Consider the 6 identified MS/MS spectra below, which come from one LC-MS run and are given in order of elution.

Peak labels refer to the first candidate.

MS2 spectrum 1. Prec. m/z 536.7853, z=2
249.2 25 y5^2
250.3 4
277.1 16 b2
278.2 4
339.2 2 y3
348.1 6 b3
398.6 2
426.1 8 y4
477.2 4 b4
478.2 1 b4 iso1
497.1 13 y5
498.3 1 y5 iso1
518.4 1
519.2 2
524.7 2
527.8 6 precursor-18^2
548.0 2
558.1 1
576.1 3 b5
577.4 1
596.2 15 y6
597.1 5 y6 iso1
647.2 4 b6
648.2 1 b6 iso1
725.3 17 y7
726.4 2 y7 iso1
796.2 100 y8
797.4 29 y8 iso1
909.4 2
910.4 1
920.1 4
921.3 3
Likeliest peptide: YLAEVASGEK[Label:13C(6)] 99%

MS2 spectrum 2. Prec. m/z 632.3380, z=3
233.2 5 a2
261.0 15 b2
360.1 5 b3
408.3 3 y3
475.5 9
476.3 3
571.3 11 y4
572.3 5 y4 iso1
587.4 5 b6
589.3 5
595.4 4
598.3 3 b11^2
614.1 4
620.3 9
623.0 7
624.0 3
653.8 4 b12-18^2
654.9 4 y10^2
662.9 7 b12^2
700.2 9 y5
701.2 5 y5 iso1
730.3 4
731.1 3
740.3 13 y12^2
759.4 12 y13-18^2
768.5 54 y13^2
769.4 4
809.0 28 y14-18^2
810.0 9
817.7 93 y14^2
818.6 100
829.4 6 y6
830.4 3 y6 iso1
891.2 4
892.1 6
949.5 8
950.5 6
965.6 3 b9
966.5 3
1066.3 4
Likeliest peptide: IFVGGIK[Label:13C(6)]EDTEEYNLR[Label:13C(6)] 99%

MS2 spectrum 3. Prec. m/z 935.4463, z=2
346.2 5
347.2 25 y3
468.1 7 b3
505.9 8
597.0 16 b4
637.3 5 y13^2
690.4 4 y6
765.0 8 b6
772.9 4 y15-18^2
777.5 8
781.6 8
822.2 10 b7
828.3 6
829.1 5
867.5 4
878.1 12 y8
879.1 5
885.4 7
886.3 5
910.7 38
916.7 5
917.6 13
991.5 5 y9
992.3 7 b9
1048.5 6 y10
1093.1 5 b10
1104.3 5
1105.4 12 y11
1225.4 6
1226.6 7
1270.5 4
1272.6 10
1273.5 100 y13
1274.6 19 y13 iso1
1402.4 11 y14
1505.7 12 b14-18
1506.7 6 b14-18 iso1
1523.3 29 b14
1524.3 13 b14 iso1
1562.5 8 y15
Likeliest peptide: FC[Carbamidomethyl]C[Carbamidomethyl]EPAGGLTSLTEPPK[Label:13C(6)] 99%

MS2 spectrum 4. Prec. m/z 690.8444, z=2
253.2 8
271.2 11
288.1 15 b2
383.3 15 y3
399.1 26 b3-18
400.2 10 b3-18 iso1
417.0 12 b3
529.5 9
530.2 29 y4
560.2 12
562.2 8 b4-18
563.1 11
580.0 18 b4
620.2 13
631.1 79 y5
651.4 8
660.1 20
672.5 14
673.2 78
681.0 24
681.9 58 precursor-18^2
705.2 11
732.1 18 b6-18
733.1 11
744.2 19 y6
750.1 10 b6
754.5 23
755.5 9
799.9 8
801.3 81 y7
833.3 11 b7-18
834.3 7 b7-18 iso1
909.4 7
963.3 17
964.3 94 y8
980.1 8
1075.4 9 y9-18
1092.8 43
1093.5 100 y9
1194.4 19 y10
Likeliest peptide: WTEYGLTFTEK[Label:13C(6)] 99%

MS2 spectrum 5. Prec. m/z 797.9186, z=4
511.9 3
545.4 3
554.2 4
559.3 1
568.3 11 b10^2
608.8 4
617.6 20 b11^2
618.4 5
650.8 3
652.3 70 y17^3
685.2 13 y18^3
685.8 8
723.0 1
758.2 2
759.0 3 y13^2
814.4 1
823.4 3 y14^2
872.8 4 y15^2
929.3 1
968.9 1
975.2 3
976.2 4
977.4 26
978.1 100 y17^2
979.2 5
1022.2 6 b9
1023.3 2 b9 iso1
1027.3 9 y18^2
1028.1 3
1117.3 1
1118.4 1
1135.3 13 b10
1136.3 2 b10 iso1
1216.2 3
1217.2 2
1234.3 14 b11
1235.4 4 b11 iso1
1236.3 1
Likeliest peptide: YASIC[Carbamidomethyl]QQNGIVPIVEPEILPDGDHDLK[Label:13C(6)]R[Label:13C(6)] 90%

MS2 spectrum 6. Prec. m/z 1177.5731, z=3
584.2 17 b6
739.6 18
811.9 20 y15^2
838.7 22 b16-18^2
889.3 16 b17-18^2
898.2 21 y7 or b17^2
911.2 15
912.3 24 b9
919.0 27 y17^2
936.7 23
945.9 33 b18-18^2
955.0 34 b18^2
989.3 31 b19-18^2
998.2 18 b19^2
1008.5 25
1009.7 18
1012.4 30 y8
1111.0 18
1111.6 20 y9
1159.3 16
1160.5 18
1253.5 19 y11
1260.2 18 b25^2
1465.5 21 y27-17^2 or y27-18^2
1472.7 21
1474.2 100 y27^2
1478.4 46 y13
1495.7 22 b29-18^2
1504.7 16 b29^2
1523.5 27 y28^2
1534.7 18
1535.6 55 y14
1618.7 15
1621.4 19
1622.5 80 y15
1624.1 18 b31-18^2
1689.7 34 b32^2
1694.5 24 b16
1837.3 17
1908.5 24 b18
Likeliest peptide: C[Carbamidomethyl]PAGVVPAC[Carbamidomethyl]HNSEDTVTISGPQAAVNEFVEQLK[Label:13C(6)] 90%

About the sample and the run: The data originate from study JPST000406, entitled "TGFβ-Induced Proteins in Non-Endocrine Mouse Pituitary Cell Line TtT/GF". The sample was obtained from Mus musculus. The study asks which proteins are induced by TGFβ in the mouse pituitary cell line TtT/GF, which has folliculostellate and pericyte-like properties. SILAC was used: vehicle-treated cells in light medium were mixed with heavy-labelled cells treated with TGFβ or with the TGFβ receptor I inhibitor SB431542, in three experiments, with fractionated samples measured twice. Proteolysis was carried out with trypsin. The measurements were made on LTQ Orbitrap. Fragment tolerance: 0.5 m/z.